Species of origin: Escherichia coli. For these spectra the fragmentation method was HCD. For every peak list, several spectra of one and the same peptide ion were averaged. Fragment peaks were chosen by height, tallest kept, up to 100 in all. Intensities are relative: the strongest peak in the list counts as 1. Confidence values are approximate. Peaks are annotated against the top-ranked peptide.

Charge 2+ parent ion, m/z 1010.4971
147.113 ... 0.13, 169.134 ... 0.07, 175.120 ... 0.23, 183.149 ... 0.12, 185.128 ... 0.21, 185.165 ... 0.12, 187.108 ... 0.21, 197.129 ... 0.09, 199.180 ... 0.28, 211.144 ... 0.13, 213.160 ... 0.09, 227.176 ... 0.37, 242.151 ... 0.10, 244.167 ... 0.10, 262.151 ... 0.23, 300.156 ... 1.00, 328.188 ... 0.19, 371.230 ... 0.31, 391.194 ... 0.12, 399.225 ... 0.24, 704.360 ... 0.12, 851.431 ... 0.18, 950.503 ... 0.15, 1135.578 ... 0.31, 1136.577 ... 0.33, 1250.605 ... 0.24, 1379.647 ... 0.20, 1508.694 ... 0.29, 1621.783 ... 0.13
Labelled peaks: b3 = 300.156; y10 isotope = 1136.577; a4 = 371.230; y10 = 1135.578; y13 = 1508.694; y11 = 1250.605; b4 = 399.225; y1 = 175.120; y2 = 262.151; b2 = 185.128; y12 = 1379.647; internal-DVI = 328.188; y7 = 851.431; y8 = 950.503; y14 = 1621.783; internal-VI-CO = 185.165; y3 = 391.194; y6 = 704.360; internal-VI = 213.160
Peptide call: LADVIEEN[Deamidated]GQVFAELESR
Confidence: medium, 80%
Other contenders: LADVIEENGQ[Deamidated]VFAELESR - very low, 20%
Too few site-determining ions to place the modification firmly.
Organism: Escherichia coli